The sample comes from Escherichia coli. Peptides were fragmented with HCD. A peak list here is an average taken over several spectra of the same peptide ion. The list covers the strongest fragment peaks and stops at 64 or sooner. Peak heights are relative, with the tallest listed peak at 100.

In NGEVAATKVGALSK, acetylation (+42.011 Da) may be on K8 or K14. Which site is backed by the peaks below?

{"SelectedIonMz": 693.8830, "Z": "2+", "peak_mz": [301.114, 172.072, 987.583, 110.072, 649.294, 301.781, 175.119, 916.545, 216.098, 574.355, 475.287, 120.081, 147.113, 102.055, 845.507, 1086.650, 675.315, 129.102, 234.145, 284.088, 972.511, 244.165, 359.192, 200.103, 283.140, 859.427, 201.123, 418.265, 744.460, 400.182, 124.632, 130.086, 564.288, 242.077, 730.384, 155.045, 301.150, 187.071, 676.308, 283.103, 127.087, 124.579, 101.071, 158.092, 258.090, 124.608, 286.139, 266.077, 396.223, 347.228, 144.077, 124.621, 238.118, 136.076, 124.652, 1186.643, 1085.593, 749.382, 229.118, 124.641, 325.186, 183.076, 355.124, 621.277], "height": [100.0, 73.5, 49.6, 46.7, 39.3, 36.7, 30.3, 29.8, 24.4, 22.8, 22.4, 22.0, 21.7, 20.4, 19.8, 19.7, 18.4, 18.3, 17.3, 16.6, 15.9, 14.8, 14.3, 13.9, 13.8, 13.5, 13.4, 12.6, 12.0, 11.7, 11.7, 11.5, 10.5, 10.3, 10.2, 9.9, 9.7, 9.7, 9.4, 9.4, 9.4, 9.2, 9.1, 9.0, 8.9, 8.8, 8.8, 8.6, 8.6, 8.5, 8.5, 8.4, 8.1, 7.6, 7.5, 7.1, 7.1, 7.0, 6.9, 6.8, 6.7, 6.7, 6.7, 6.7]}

Placement on K8 fits y1 at 147.113, y5 at 475.287 and y6 at 574.355; placement on K14 does not. The modification lies on K8, hence NGEVAATK(ac)VGALSK.

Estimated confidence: near certain, 99%
Annotation: 102.055 -> Imm-E; 129.102 -> y1-18; 130.086 -> y1-17; 144.077 -> a2; 147.113 -> y1; 155.045 -> b2-17; 172.072 -> b2; 187.071 -> int GE; 201.123 -> int LS; 229.118 -> int EV; 234.145 -> y2; 283.103 -> b3-18; 284.088 -> b3-17; 286.139 -> int GEV; 301.114 -> b3; 347.228 -> y3; 400.182 -> b4; 418.265 -> y4; 475.287 -> y5; 574.355 -> y6; 744.460 -> y7; 845.507 -> y8; 916.545 -> y9; 987.583 -> y10; 1086.650 -> y11